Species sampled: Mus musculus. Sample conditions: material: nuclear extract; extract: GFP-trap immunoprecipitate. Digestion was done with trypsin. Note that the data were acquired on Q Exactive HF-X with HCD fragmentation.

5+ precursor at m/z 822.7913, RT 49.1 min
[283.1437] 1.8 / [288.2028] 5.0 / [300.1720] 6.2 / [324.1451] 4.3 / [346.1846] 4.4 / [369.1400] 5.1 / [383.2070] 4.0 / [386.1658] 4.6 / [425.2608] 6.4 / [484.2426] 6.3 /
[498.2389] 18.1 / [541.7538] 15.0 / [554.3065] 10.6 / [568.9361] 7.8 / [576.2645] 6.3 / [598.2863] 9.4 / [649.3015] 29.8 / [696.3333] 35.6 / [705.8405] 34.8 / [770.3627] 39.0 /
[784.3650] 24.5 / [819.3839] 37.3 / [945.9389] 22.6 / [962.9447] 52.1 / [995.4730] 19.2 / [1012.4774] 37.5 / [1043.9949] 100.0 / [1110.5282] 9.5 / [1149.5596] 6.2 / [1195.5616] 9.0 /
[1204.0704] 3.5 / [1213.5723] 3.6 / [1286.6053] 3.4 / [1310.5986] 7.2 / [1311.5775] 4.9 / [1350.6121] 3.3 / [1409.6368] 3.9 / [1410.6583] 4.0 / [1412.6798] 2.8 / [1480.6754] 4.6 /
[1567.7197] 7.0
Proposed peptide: VSREWAEHSSQLEEQQVPVWHSAVDTNMTGHEHIR 99%
Mods: none | Theoretical neutral mass: 4108.9198 Da | Matched intensity: 94% | Protein match: Scaffold attachment factor B2 (Safb2, Q80YR5) | Measured neutral mass: 4108.920 Da | Residues whose order the peaks leave open: V1-E4, W5-H8, S10-Q11, E14-Q16, P18-V19, T26-G30, I34-R35
What each peak is:
288.2028 → y2
425.2608 → y3
554.3065 → y4
346.1846 → y5^2+
1195.5616 → y10
598.2863 → y10^2+
1310.5986 → y11
1409.6368 → y12
1480.6754 → y13
1567.7197 → y14
784.3650 → y14^2+
568.9361 → y15^3+
945.9389 → y16^2+
1043.9949 → y18^2+
696.3333 → y18^3+
1350.6121 → y23^2+
1213.5723 → y31^3+
995.4730 → b8
498.2389 → b8^2+
541.7538 → b9^2+
649.3015 → b11^2+
1410.6583 → b12
705.8405 → b12^2+
770.3627 → b13^2+
962.9447 → b16^2+
1012.4774 → b17^2+
1110.5282 → b19^2+
576.2645 → b10-18^2+
819.3839 → precursor-17^5+
324.1451 → internal WH
383.2070 → internal PVW
386.1658 → internal EQQ